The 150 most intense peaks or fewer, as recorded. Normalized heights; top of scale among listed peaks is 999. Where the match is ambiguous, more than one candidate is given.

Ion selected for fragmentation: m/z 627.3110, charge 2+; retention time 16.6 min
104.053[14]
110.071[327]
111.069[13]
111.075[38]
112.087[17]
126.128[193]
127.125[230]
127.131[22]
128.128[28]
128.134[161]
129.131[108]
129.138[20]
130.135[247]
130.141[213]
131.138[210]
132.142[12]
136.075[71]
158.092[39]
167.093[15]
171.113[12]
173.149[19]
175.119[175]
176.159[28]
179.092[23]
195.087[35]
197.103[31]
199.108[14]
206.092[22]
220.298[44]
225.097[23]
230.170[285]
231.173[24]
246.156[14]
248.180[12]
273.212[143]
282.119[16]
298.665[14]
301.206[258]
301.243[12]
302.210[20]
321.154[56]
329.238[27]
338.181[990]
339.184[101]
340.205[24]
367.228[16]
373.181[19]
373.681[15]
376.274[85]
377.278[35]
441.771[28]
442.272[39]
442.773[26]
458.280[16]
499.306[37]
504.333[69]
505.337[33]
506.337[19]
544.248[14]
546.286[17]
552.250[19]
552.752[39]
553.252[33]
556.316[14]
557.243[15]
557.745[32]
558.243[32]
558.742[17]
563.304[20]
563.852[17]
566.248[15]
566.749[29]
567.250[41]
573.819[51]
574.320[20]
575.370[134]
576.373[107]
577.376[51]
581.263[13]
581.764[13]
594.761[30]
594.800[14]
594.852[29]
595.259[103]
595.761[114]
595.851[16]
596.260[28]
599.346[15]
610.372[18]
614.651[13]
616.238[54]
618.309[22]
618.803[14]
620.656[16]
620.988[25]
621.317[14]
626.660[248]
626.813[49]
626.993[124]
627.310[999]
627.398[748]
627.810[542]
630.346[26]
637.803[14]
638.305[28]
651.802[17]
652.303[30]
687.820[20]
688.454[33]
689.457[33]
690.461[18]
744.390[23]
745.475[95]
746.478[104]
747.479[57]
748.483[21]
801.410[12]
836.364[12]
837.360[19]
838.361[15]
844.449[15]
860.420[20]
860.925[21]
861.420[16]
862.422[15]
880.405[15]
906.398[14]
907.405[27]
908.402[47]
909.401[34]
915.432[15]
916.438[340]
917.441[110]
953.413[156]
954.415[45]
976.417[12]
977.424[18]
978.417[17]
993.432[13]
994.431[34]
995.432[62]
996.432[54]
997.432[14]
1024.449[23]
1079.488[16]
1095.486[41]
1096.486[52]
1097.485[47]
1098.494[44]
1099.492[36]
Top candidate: [TMT6plex]-APTMNGDYR, high, 99%
Formula: C50[13C]4H85N14[15N]O17S | Theoretical neutral mass: 1252.6073 Da | Precursor mass error: +0.1 ppm | Intensity explained: 56% | Cleavages seen: 7 of 8 | Neutral mass: 1252.607 Da
Assignments: precursor++ 627.310 | y2+ 338.181 | precursor++ 13C 627.810 | b7+ 916.438 | whole tag 230.170 | b1+ 301.206 | tag reporter 130.135 | tag reporter 127.125 | tag reporter 130.141 | tag reporter 131.138 | tag reporter 126.128 | y1+ 175.119 | tag reporter 128.134 | y8+ 953.413 | a1+ 273.212 | b7+ 13C 917.441 | tag reporter 129.131 | y2+ 13C 339.184 | Y immonium 136.075 | y2-NH3+ 321.154 | internal PTMNGD 616.238 | y8+ 13C 954.415 | y1-NH3+ 158.092 | b3+ 499.306 | tag reporter 128.128 | b4+ 630.346 | whole tag 13C 231.173 | b5+ 744.390 | precursor-H2O++ 618.309 | tag reporter 127.131 | tag reporter 129.138 | b1+ 13C 302.210 | R-NH3 immonium 112.087 | internal PT 199.108 | M immonium 104.053 | b6+ 801.410 | internal PT-CO 171.113 | tag reporter 13C 132.142

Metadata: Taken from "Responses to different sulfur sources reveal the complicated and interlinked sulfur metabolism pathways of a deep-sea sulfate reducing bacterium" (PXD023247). Sample organism: Oceanidesulfovibrio marinus. enzyme=trypsin. Note that the data were acquired on Q Exactive Plus with HCD fragmentation.